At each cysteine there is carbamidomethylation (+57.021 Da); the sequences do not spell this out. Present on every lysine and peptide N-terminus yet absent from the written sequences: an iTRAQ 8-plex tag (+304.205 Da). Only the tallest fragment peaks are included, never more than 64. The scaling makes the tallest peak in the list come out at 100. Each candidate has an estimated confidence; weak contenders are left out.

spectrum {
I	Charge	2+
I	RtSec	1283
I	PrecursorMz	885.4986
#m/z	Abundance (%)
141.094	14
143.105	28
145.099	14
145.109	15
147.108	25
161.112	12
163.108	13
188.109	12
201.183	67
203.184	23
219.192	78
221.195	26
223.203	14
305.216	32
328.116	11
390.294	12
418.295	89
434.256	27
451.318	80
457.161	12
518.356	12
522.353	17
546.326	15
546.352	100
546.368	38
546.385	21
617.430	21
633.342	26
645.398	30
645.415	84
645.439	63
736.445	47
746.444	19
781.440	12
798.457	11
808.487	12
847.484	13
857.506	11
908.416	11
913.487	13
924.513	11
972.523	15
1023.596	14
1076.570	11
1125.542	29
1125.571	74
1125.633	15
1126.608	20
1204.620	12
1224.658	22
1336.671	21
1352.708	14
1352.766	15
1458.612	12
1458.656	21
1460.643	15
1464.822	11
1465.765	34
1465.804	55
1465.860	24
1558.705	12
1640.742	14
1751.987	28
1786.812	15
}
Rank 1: LQVPDDEFAK
Probability: 99%
Modifications: only the fixed ones
Elemental formula: C66[13C]14H128N18[15N]2O24
Calculated monoisotopic mass: 1768.9821 Da
Precursor mass error: +0.3 ppm
Explained intensity: 34%
Observed mass: 1768.983 Da
What each peak is: 418.295 [b1] | 451.318 [y1] | 518.356 [a2] | 522.353 [y2] | 546.352 [b2] | 617.430 [a3] | 645.415 [b3] | 781.440 [y4-NH3] | 798.457 [y4] | 857.506 [b5] | 913.487 [y5] | 972.523 [b6] | 1125.571 [y7] | 1224.658 [y8] | 1352.708 [y9]

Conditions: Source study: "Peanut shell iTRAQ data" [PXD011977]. Biological source: Arachis hypogaea. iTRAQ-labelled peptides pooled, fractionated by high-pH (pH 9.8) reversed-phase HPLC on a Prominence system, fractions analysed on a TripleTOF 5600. The sample: run type: fraction series; material: shell; extract: high-pH reversed-phase peptide fraction; itraq channels: mixed treatment conditions. The peptides result from digestion with trypsin. MS used: TripleTOF 5600.